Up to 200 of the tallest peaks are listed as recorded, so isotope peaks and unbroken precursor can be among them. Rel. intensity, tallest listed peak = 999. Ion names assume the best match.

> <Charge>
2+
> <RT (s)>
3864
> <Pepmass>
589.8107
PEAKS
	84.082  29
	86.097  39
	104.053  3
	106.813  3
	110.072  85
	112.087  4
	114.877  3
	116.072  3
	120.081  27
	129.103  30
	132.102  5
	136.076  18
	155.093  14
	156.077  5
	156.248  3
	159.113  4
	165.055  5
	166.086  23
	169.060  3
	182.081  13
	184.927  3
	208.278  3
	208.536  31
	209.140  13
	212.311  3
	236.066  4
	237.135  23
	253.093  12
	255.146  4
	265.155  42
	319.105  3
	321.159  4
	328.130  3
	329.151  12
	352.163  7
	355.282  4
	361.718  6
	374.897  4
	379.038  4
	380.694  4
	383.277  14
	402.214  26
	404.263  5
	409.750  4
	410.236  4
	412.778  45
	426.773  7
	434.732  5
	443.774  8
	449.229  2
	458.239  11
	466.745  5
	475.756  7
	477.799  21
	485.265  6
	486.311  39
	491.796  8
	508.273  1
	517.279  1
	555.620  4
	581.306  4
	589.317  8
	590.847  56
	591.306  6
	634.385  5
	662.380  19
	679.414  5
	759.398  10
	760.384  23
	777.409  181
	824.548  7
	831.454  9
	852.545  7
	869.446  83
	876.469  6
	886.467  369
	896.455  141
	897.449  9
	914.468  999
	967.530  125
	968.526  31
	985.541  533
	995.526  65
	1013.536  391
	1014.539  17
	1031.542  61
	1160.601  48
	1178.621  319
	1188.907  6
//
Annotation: 166.086 = y1, 265.155 = y2, 402.214 = y3, 662.380 = b5, 777.409 = b6, 914.468 = b7, 1013.536 = b8, 759.398 = b6-H2O, 760.384 = b6-NH3, 380.694 = b6-NH3++, 896.455 = b7-H2O, 449.229 = b7-NH3++, 995.526 = b8-H2O, 634.385 = a5, 886.467 = a7, 985.541 = a8, 1178.621 = precursor, 209.140 = internal HV-CO, 237.135 = internal HV, 253.093 = internal DH, 352.163 = internal VDH, 84.082 = imm K-NH3, 104.053 = imm M, 110.072 = imm H, 112.087 = imm R-NH3, 120.081 = imm F, 1014.539 = b8 M+1
ID: KMRFVDHVF
Conf.: very high
Alternatives: none
Monoisotopic mass: 1177.6066 Da
Intensity explained: 79%
Bonds covered: 4 of 8
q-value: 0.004
Protein's organism: Homo sapiens
Observed mass: 1177.607 Da
Order taken from the database: K1-V5

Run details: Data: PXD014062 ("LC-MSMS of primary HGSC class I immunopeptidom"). The sample was sourced from Homo sapiens. Conditions of this sample: material: ovarian tumor tissue; clinical group: high-grade serous ovarian carcinoma; extract: MHC class I immunoprecipitated peptides (W6/32). Digestion enzyme: none used. The instrument was Q Exactive HF.